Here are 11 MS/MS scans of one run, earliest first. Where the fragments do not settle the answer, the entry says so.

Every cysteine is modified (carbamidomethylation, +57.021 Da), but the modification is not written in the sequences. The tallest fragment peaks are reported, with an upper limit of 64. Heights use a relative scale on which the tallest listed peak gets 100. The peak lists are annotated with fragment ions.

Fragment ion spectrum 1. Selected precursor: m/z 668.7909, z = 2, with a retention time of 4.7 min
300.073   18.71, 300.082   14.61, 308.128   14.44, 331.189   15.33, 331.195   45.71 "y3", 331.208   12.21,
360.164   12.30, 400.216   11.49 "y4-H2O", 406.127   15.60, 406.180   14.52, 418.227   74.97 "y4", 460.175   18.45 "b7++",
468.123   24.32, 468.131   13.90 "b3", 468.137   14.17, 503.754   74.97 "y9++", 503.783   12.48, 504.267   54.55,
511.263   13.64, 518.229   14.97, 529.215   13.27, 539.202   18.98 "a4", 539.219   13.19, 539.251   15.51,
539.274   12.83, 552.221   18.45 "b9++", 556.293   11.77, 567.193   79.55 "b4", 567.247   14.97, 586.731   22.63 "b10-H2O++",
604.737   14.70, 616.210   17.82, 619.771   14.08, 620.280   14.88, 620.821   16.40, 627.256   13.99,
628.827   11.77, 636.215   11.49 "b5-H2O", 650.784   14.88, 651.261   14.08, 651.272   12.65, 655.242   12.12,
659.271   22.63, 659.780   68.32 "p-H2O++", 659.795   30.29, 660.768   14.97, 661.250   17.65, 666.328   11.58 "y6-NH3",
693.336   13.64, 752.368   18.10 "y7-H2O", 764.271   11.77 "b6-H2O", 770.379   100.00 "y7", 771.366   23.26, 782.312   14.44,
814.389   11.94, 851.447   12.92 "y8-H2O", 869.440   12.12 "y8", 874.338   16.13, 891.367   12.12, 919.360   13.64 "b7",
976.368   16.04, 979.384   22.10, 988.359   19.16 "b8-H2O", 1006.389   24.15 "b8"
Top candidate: Y(+79.97)SHVSQHSPSK (85%); alternatively YS(+79.97)HVSQHSPSK (10%)
Too few site-determining ions to place the modification firmly.
Calculated mass: 1335.5609 Da
Error: +4.8 ppm
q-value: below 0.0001
Observed mass: 1335.567 Da

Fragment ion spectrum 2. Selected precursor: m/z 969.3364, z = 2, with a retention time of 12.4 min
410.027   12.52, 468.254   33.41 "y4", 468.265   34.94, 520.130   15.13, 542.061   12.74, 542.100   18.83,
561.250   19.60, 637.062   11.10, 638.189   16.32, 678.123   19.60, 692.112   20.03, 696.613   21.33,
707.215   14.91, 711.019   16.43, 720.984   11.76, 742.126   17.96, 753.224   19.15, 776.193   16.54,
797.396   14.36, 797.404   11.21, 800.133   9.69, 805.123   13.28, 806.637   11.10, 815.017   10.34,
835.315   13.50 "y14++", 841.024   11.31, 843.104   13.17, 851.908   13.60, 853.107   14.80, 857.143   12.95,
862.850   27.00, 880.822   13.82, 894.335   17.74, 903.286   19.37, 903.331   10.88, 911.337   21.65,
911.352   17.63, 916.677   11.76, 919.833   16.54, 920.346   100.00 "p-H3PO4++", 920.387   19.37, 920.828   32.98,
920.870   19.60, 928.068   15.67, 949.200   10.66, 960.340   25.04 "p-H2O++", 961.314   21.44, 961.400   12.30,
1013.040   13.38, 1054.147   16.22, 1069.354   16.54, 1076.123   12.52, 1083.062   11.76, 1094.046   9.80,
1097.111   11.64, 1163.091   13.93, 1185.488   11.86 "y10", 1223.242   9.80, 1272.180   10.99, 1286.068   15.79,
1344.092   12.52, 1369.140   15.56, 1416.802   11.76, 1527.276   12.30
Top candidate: S(+79.97)TSS(+79.97)ETDCNDNVPSHK (15%); alternatively S(+79.97)TS(+79.97)SETDCNDNVPSHK (15%); alternatively S(+79.97)TSSET(+79.97)DCNDNVPSHK (10%)
Too few site-determining ions to place the modification firmly.
Observed mass: 1936.658 Da

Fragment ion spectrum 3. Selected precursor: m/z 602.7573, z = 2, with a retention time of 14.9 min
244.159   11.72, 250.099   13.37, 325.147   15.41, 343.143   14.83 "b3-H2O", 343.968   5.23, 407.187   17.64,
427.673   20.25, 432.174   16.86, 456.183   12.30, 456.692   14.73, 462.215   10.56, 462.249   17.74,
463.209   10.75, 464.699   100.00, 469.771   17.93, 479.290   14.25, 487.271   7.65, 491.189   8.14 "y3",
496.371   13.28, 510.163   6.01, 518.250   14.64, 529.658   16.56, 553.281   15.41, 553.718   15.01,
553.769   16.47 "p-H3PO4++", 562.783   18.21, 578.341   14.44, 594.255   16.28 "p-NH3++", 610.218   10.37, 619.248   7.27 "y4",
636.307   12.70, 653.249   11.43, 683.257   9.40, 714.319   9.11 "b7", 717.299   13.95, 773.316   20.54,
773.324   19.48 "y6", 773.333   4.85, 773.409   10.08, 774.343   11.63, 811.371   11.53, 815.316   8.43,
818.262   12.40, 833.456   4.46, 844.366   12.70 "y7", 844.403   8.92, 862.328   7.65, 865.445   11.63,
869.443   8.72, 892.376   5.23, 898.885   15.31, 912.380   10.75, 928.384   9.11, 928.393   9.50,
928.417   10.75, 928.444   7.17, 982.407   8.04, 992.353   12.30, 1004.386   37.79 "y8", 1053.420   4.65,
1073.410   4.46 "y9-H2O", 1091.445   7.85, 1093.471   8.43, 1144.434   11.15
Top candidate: ISCAGPQTY(+79.97)K (99%)
Calculated mass: 1203.4995 Da
Error: +0.4 ppm
Observed mass: 1203.500 Da

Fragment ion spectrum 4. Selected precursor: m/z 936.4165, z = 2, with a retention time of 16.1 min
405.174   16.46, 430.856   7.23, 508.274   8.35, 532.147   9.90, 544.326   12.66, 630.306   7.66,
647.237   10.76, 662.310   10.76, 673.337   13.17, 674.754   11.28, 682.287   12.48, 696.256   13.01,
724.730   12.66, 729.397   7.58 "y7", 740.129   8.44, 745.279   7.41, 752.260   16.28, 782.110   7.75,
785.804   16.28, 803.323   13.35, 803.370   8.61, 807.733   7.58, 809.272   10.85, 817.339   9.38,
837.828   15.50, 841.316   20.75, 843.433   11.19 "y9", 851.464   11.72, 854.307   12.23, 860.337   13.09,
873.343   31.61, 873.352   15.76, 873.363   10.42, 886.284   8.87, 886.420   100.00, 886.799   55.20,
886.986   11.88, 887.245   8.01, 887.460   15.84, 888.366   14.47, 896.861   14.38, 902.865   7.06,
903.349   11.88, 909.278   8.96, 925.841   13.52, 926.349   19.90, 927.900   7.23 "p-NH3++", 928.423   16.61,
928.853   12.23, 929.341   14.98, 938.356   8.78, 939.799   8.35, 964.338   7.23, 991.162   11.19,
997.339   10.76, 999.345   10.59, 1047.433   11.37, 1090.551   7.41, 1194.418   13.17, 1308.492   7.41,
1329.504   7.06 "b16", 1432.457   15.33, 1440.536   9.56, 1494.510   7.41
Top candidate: S(+79.97)YLSGGAGAAGGGGADPGNKK (40%); alternatively SY(+79.97)LSGGAGAAGGGGADPGNKK (10%); alternatively SYLS(+79.97)GGAGAAGGGGADPGNKK (5%)
Too few site-determining ions to place the modification firmly.
Observed mass: 1870.818 Da

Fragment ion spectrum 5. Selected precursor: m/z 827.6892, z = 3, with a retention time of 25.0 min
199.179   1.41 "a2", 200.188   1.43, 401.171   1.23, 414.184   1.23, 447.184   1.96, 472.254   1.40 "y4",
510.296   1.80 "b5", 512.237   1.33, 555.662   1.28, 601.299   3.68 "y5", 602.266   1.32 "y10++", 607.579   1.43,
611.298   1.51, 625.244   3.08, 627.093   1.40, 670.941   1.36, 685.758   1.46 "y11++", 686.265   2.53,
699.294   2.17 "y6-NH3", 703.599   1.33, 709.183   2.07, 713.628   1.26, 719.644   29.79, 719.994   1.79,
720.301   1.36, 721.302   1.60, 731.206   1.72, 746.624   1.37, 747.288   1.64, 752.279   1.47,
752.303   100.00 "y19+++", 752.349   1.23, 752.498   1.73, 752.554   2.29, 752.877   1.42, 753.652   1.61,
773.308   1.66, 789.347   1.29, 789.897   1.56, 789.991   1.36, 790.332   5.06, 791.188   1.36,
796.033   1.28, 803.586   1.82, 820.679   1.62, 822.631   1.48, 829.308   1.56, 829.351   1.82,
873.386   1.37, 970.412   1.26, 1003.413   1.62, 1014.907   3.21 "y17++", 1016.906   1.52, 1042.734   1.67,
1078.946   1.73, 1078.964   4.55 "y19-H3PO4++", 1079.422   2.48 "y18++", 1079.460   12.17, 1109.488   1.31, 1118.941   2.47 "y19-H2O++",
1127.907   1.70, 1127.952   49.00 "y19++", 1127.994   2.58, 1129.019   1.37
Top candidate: LLPEGEETLES(+79.97)DDEKDEHTSK (80%); alternatively LLPEGEET(+79.97)LESDDEKDEHTSK (5%)
Too few site-determining ions to place the modification firmly.
Observed mass: 2480.046 Da

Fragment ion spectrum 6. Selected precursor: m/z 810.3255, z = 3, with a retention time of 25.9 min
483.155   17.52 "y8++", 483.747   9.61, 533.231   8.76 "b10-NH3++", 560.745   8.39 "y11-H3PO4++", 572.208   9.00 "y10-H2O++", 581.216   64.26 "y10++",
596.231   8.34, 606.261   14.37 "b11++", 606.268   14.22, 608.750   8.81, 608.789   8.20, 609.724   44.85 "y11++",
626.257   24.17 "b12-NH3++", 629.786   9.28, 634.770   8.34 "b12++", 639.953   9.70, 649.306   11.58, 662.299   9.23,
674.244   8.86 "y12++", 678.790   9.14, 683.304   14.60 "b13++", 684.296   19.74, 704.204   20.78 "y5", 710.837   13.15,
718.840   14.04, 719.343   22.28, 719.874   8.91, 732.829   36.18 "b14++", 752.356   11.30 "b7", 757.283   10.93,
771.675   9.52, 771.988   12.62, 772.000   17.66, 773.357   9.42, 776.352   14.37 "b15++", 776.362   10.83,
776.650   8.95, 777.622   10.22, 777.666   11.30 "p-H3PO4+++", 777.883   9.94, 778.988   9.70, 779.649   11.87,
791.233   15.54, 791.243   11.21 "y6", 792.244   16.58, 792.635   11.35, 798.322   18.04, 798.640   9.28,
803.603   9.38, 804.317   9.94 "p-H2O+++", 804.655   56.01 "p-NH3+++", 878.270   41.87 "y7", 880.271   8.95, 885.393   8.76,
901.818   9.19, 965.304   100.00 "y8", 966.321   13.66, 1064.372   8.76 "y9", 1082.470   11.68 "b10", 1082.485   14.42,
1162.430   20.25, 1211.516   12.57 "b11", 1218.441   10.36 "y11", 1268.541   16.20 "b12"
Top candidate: DLLHSEGSENEGPVSSSSS(+79.97)DCR (55%); alternatively DLLHSEGSENEGPVSSSS(+79.97)SDCR (35%)
Too few site-determining ions to place the modification firmly.
Observed mass: 2427.955 Da

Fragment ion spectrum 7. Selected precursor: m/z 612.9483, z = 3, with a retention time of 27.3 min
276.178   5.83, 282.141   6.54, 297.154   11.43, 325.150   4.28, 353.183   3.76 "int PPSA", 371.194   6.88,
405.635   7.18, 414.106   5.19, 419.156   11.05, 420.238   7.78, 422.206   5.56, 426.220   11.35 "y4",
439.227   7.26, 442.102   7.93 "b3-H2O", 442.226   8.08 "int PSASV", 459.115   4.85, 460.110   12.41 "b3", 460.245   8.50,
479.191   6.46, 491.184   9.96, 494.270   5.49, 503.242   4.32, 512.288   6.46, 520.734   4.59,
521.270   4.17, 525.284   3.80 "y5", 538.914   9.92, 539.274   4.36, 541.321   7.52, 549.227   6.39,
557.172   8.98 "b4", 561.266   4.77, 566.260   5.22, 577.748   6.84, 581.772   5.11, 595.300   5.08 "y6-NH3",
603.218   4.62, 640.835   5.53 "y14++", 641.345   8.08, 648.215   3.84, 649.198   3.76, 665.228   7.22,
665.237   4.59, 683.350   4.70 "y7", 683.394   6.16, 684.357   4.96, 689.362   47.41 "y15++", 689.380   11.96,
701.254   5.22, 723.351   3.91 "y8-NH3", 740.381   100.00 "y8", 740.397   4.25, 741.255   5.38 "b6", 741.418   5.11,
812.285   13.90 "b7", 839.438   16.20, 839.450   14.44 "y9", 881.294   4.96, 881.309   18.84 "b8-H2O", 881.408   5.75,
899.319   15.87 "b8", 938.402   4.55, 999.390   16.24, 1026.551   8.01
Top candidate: DTY(+79.97)PPSASVVGASVGGHR (99%)
Calculated mass: 1835.8203 Da
Error: +1.5 ppm
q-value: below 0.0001
Observed mass: 1835.823 Da

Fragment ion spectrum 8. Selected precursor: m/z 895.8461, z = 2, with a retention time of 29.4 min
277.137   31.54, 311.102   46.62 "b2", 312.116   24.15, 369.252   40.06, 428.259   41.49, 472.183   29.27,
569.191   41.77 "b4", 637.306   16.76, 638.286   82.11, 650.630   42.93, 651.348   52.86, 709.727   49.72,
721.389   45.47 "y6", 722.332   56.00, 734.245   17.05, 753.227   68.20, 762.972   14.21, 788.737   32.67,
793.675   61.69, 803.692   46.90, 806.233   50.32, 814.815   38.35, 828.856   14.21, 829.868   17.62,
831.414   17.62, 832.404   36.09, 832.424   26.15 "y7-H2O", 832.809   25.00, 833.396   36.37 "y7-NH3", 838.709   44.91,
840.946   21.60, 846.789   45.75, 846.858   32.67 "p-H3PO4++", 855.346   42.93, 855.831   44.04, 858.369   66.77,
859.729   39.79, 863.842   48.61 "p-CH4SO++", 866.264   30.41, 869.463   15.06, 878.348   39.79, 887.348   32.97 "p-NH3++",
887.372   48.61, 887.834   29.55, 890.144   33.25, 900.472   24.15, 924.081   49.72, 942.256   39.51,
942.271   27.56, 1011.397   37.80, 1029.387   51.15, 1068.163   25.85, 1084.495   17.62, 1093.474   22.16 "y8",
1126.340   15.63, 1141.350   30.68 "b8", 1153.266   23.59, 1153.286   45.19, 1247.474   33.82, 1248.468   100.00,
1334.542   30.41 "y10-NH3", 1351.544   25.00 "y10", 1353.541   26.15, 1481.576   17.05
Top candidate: YM(+15.99)EEEY(+79.97)EAEFQVK (99%)
Calculated mass: 1789.6794 Da
Error: -1.0 ppm
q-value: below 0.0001
Observed mass: 1789.678 Da

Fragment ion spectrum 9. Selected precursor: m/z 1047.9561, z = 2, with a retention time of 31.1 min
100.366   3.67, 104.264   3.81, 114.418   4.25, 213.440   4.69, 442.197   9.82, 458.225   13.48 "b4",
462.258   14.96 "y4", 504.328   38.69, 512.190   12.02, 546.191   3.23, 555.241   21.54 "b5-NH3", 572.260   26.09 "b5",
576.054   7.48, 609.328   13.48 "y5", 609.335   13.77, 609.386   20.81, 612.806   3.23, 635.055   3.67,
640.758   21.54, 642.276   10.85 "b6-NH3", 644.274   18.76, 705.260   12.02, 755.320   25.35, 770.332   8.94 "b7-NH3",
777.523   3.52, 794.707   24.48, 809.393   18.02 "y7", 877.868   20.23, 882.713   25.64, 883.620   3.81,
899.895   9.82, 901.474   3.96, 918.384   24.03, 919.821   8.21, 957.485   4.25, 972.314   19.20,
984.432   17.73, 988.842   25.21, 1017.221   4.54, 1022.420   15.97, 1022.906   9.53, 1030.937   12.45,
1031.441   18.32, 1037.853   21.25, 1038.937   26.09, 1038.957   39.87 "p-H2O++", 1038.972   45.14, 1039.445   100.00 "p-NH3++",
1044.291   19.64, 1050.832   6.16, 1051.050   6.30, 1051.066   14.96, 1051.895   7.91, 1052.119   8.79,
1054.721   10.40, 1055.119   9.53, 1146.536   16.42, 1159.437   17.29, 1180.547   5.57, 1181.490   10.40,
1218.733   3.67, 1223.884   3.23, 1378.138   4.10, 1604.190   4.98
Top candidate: QTIDNSQGAY(+79.97)QEAFDISK (85%)
Calculated mass: 2093.8943 Da
Error: +1.6 ppm
Observed mass: 2093.898 Da

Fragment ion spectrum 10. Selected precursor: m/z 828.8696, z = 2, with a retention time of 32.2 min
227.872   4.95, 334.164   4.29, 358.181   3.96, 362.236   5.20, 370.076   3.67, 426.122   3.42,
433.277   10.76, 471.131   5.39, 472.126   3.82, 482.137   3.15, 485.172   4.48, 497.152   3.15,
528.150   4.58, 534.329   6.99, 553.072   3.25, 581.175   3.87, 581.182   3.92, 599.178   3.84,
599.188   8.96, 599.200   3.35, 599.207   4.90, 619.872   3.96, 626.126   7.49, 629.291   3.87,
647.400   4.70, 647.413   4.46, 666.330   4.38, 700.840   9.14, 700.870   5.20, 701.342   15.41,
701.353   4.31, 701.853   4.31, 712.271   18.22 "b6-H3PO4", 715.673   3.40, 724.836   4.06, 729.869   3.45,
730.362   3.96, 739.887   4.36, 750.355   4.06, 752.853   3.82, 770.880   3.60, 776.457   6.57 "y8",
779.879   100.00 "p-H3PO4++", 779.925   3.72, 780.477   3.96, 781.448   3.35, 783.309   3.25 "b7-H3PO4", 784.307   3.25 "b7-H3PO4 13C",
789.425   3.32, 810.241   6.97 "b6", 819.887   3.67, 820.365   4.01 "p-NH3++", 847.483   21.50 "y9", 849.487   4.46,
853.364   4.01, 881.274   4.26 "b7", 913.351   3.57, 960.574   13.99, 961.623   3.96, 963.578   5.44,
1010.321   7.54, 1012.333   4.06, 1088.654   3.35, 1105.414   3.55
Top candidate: TNGIT(+79.97)Y(+79.97)ASVALATSK (35%); alternatively T(+79.97)NGITY(+79.97)ASVALATSK (10%); alternatively T(+79.97)NGIT(+79.97)YASVALATSK (10%)
Too few site-determining ions to place the modification firmly.
Observed mass: 1655.725 Da

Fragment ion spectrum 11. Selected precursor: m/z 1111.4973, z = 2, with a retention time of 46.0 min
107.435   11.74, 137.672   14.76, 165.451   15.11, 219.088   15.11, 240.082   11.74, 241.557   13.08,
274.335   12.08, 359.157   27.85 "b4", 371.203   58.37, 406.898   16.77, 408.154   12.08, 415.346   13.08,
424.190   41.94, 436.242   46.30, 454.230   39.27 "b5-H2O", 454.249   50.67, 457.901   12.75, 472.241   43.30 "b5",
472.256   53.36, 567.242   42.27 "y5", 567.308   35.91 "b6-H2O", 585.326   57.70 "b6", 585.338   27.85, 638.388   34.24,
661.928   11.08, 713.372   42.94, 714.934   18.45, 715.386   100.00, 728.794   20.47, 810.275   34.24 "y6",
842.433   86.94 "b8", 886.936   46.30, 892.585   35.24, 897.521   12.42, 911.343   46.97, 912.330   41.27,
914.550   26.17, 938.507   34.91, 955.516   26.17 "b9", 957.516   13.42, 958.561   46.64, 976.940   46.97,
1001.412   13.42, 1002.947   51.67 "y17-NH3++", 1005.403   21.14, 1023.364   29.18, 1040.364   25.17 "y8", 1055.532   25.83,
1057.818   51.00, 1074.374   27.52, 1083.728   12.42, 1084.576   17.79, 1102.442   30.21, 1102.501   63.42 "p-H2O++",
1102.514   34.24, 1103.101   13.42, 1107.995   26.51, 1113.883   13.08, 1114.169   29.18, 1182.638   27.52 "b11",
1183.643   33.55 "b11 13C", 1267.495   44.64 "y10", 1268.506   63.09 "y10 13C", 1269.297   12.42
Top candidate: EAASILQELQVETY(+79.97)GSM(+15.99)EK (98%)
Calculated mass: 2220.9861 Da
Error: -2.7 ppm
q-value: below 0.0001
Observed mass: 2220.980 Da

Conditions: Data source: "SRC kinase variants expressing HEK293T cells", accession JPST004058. The sample was sourced from Homo sapiens. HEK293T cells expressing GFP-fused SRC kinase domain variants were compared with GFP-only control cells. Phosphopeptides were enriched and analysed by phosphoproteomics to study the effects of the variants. Sample details: strain: HEK293T; material: cell lysate; extract: TiO2 phosphopeptide enrichment. For digestion, trypsin was used.